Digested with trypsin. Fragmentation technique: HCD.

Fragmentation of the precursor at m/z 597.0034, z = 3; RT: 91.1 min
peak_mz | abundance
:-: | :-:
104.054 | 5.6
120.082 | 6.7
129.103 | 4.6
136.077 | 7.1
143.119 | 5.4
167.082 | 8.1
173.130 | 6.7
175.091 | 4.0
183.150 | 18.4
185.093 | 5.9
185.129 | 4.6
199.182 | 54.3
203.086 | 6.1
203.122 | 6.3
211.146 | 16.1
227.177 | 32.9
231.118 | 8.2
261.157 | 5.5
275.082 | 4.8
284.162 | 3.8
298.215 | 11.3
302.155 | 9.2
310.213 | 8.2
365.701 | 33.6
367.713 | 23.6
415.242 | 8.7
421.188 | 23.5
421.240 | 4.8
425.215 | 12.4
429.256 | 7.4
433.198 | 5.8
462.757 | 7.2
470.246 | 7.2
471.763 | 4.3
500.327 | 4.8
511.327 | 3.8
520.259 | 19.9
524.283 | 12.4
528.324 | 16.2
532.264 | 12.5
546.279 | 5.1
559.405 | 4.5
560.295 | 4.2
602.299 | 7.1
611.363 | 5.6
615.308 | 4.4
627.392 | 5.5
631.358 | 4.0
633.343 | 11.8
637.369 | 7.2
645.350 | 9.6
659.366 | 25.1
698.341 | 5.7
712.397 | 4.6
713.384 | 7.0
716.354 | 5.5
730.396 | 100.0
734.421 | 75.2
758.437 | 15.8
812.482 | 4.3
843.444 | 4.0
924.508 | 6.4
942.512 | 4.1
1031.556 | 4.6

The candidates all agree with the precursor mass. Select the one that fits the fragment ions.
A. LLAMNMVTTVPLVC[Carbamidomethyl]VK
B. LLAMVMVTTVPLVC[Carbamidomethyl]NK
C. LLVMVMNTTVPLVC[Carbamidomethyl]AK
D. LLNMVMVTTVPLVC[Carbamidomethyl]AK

LLAMVMVTTVPLVC[Carbamidomethyl]NK, option B. b and y ions matched in the spectrum: 3 for A, 13 for B, 1 for C and 2 for D.

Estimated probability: 0.99
Assignments: y6 730.396, a2 199.182, y6 2+ 365.701, b2 227.177, b6 659.366, y3 421.188, y4 520.259, int(PL-CO) 183.150, b5 528.324, int(PL) 211.146, b7 758.437, y5 633.343, b3 298.215, int(AMV) 302.155, int(LAMV) 415.242, int(MV) 231.118, int(VPL) 310.213, b4 429.256, int(PLVC[Carbamidomethyl]) 470.246, int(MV-CO) 203.122, int(AM) 203.086, int(AMVM) 433.198, imm. M 104.054, y2 261.157, int(C[Carbamidomethyl]N) 275.082, a5 500.327, y1-H2O 129.103, y9 1031.556, int(LA) 185.129, b9-H2O 942.512, int(AM-CO) 175.091